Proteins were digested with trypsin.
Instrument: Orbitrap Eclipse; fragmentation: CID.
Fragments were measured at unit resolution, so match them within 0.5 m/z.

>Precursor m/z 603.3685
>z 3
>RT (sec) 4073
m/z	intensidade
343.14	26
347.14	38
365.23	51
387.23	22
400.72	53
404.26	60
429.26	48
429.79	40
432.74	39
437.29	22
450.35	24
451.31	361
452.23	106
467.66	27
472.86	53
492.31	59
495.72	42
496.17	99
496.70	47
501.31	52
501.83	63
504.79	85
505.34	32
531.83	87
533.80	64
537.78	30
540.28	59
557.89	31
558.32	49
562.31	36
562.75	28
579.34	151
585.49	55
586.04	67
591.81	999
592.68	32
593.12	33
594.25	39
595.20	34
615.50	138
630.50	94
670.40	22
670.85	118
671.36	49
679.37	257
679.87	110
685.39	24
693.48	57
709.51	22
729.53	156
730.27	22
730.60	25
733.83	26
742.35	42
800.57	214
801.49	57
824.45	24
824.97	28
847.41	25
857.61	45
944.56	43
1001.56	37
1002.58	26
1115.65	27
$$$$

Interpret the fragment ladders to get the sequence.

In neutral form, the 3+ precursor at m/z 603.3685 has a mass of 1807.084 Da.

The y series is read from the C-terminus and starts from water plus a proton (19.018):
y1 451.31: +432.29 = K(+304.21)
y2 579.34: +128.03 = Q
y3 693.48: +114.14 = N
From the last y ion to the whole peptide (MH+): 1114.61 = a stretch of undetermined residues

We read the b series from the N-terminus, starting from a proton (1.007):
b1 404.26: +403.25 = V with the terminal +304.21
b3 630.50: +226.24 = a gap consistent with E + P, or L/I + L/I
b4 729.53: +99.03 = V
b5 800.57: +71.04 = A
b6 857.61: +57.04 = G
b7 944.56: +86.95 = S
b8 1001.56: +57.00 = G
b9 1115.65: +114.09 = N
Gap between the last b ion and the whole peptide (MH+, less water): 674.43 = a stretch of undetermined residues

These steps get as far as [TMTpro]-V[226.24 Da]VAGSGNNQK[TMTpro], leaving the gaps open.

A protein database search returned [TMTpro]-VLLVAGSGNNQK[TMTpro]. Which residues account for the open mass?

226.24 Da is LL, whose residues add up to 226.168.
Whole peptide: calculated 1807.081 Da, measured 1807.084.

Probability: 99%
Fragment assignments: b1 (404.26); b6^2 (429.26); y1 (451.31); y1+i (452.23); b7^2 (472.86); y7-NH3^2 or y7-H2O^2 (496.17); b8^2 (501.31); y7^2 (504.79); y8^2 (540.28); b9^2 (558.32); y2 (579.34); b10^2 (615.50); b3 (630.50); b11-H2O^2 or b11-NH3^2 (670.85); b11^2 (679.37); y3 (693.48); b4 (729.53); b5 (800.57); b5+i (801.49); b6 (857.61); b7 (944.56); b8 (1001.56); b8+i (1002.58); b9 (1115.65)